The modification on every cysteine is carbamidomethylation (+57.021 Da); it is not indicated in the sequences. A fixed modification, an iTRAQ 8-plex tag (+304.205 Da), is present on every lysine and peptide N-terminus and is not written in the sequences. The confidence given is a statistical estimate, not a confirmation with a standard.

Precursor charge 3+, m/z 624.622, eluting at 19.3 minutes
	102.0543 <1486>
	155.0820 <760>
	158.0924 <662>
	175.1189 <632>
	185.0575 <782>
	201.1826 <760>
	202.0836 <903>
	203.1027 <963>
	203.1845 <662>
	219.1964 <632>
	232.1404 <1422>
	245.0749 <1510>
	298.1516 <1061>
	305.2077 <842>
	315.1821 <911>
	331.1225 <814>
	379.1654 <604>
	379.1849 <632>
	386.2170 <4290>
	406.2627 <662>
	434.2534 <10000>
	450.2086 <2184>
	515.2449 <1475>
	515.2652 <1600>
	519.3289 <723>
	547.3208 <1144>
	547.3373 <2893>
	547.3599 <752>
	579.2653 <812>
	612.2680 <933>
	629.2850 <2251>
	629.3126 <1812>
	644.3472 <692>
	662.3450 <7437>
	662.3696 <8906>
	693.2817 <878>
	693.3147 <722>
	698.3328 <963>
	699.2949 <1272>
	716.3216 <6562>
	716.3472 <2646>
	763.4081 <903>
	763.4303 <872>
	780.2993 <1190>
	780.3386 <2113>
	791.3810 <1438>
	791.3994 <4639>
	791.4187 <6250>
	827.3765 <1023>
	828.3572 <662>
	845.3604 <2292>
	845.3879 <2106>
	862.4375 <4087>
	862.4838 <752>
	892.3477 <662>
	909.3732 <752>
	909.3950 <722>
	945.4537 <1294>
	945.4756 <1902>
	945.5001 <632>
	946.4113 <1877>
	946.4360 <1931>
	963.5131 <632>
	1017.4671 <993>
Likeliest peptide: ELDEATESNEAM[Oxidation]GR
Probability: 99%
Mods: oxidation on M12
Intensity explained: 42%
Bond coverage: 11 of 13
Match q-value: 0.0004
Species: Felis catus
Annotated peaks: imm. E (102.0543) | y1-NH3 (158.0924) | y1 (175.1189) | y2 (232.1404) | int. ESN (331.1225) | y4-CH4SO (386.2170) | a1 (406.2627) | b1 (434.2534) | y4 (450.2086) | b2 (547.3373) | y5 (579.2653) | b3-H2O (644.3472) | b3 (662.3696) | y7 (780.3386) | b4 (791.3994) | b5 (862.4375) | y8-NH3 (892.3477) | y8 (909.3732) | b6-H2O (945.4756)

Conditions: Species of origin: Felis catus. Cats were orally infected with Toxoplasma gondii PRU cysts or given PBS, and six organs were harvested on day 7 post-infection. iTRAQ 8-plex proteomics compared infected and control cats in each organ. Proteins were cut into peptides with trypsin. What were the spectra measured on? TripleTOF 5600.